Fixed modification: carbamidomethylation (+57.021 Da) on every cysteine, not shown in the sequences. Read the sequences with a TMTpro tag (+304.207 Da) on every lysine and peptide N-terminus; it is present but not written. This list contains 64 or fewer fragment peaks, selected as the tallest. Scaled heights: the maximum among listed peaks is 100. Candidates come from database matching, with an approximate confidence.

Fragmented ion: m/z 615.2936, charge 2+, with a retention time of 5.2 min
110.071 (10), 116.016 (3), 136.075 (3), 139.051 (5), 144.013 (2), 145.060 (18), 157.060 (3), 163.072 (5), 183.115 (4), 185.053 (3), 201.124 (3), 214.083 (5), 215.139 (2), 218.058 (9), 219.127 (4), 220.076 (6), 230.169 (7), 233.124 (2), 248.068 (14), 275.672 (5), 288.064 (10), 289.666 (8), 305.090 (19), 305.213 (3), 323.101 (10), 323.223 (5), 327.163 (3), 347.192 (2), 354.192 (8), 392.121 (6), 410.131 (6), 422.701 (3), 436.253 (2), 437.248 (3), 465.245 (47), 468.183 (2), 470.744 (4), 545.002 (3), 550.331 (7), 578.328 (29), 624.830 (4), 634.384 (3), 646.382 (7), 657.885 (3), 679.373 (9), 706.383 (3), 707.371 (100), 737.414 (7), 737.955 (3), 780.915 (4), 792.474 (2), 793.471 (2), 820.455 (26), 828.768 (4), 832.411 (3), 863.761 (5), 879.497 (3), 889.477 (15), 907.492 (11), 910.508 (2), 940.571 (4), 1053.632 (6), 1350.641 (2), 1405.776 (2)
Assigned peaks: y_2-H2O = 145.060, y_2 = 163.072, internal-LS-H2O = 183.115, internal-LS = 201.124, internal-CG = 218.058, internal-SC-CO = 220.076, internal-SC = 248.068, y_3-H2O = 305.090, whole tag = 305.213, y_3 = 323.101, y_4-H2O = 392.121, y_4 = 410.131, a_1 = 437.248, b_1 = 465.245, a_2 = 550.331, b_2 = 578.328, a_3 = 679.373, b_3 = 707.371, b_4 = 820.455, a_5 = 879.497, b_5-H2O = 889.477, b_5 = 907.492
Match: CIELSCGS (prob. 0.99)
Formula: C43[13C]7H85N11[15N]2O18S2
Precursor error: -2.1 ppm
Intensity explained: 67%
Bonds covered: 6 of 7
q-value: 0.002
Termini: one end was not made by the enzyme
Residues the ladder does not order: G7-S8

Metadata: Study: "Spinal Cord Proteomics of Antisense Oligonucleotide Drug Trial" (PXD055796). The origin of the sample is Homo sapiens. Sample conditions: run type: fraction series; material: spinal cord tissue; extract: high-pH reversed-phase peptide fraction; fraction: 60. Peptides were generated by digestion with trypsin. Setup: Orbitrap Astral, HCD.